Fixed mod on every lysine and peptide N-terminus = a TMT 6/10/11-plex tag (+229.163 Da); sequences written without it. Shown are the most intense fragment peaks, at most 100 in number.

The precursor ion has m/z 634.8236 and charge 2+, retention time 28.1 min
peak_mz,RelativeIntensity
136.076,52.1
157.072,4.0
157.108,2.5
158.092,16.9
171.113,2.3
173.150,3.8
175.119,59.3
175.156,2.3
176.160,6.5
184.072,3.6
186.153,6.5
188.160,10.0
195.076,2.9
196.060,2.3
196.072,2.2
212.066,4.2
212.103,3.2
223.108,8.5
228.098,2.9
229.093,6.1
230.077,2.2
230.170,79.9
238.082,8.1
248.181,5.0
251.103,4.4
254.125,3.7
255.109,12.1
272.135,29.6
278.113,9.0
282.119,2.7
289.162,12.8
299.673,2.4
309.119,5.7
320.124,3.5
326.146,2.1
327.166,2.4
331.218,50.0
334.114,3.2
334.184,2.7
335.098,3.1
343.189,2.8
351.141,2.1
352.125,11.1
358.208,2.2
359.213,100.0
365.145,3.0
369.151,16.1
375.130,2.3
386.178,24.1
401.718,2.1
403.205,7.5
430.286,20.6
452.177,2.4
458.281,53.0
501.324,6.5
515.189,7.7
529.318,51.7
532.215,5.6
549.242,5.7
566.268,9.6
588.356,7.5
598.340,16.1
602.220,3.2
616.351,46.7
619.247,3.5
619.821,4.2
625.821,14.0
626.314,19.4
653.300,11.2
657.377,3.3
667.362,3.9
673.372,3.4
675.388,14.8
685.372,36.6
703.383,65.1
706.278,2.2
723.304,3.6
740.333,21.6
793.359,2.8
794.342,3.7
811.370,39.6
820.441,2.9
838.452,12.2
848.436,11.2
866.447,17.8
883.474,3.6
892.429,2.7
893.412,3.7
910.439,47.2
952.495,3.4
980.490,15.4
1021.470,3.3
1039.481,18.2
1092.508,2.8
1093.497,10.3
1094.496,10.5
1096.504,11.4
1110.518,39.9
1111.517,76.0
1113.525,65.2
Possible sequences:
#1 EVASSYNNR (prob. 0.99)
Molecular formula: C50[13C]4H86N15[15N]O19 | Calculated monoisotopic mass: 1267.6360 Da | Precursor mass error: -2.6 ppm | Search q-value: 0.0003 | Taxon: Drosophila melanogaster | Neutral mass: 1267.633 Da
Peak annotations: 175.119 [y1]; 289.162 [y2]; 403.205 [y3]; 566.268 [y4]; 653.300 [y5]; 740.333 [y6]; 811.370 [y7]; 910.439 [y8]; 359.213 [b1]; 458.281 [b2]; 529.318 [b3]; 616.351 [b4]; 703.383 [b5]; 866.447 [b6]; 980.490 [b7]; 157.108 [y1-H2O]; 158.092 [y1-NH3]; 272.135 [y2-NH3]; 386.178 [y3-NH3]; 549.242 [y4-NH3]; 723.304 [y6-NH3]; 793.359 [y7-H2O]; 794.342 [y7-NH3]; 892.429 [y8-H2O]; 893.412 [y8-NH3]; 598.340 [b4-H2O]; 685.372 [b5-H2O]; 848.436 [b6-H2O]; 331.218 [a1]; 430.286 [a2]; 501.324 [a3]; 588.356 [a4]; 675.388 [a5]; 838.452 [a6]; 952.495 [a7]; 625.821 [precursor-H2O^2]; 626.314 [precursor-NH3^2]; 171.113 [internal VA]; 223.108 [internal SY-CO]; 229.093 [internal NN]; 251.103 [internal SY]; 278.113 [internal YN]; 365.145 [internal SYN]; 452.177 [internal SSYN]; 136.076 [immonium Y]; 230.170 [whole tag]

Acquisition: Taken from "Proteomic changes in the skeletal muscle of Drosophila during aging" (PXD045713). The sample comes from Drosophila melanogaster. The peptides come from proteins digested with trypsin. The instrument in this experiment was Orbitrap Fusion; ions were fragmented by HCD.